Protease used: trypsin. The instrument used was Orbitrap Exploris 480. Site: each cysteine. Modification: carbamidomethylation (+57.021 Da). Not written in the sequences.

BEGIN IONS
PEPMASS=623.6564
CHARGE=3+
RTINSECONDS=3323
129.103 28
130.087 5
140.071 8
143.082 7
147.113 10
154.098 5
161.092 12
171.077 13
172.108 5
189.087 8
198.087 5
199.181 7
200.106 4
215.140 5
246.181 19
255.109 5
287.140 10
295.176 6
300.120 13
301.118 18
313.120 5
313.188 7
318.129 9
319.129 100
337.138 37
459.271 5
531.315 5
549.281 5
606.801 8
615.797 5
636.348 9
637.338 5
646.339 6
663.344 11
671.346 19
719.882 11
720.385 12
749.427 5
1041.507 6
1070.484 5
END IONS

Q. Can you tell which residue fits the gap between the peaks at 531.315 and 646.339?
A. gap=115.024; residue=aspartate (D); residue mass=115.027

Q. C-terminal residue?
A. K (lysine).

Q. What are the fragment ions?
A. 147.113 [y1+] | 246.181 [y2+] | 531.315 [y5+] | 646.339 [y6+] | 549.281 [y10++] | 606.801 [y11++] | 663.344 [y12++] | 719.882 [y13++] | 189.087 [b2+] | 318.129 [b3+] | 129.103 [y1-H2O+] | 130.087 [y1-NH3+] | 171.077 [b2-H2O+] | 300.120 [b3-H2O+] | 161.092 [a2+] | 720.385 [y13++ isotope]

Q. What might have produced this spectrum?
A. {"STEIILDTNHVDIGDVK": 0.99}

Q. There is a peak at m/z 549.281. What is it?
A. The signal at m/z 549.281 corresponds to y10++, namely the last 10 residues (TNHVDIGDVK), charge 2+.

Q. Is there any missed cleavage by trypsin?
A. It has none.